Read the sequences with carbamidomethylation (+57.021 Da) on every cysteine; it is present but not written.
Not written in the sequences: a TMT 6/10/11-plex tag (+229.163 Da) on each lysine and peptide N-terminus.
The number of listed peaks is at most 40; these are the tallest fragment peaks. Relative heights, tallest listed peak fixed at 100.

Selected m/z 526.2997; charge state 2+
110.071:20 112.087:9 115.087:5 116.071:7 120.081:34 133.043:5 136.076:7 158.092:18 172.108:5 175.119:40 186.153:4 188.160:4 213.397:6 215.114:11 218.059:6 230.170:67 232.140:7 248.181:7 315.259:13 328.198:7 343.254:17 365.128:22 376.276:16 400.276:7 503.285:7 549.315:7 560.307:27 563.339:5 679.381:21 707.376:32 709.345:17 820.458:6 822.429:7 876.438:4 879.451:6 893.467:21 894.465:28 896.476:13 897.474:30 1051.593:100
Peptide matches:
* ICGFLGR (firm, 99%)
Modifications: only the fixed ones
Calculated mass: 1050.5847 Da
Share of listed intensity explained: 69%
Cleavages seen: 6 of 6
Source protein: Sulfotransferase 2B1 (SULT2B1, O00204)
Location: 224-230
Organism: Homo sapiens
Order taken from the database: none
Peak assignments:
1051.593  p
230.170  intact tag
175.119  y1
120.081  F immonium
707.376  b4
560.307  b3
365.128  internal-CGF
679.381  a4
158.092  y1-NH3
343.254  b1
709.345  y6
315.259  a1
215.114  y2-NH3
112.087  R-NH3 immonium
503.285  b2
232.140  y2
328.198  y3-NH3
549.315  y5
820.458  b5
133.043  C(cam) immonium

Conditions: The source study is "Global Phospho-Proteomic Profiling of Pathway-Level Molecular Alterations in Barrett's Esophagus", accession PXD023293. Material from Homo sapiens was analysed. Experimental condition: material: esophageal biopsy; multiplexed: Barrett's esophagus, paired adjacent normal and non-Barrett's control biopsies. Digestion of the proteins employed trypsin. Instrument for these spectra: Q Exactive HF-X. Fragment peaks have been charge-reduced to 1+ wherever their charge could be determined.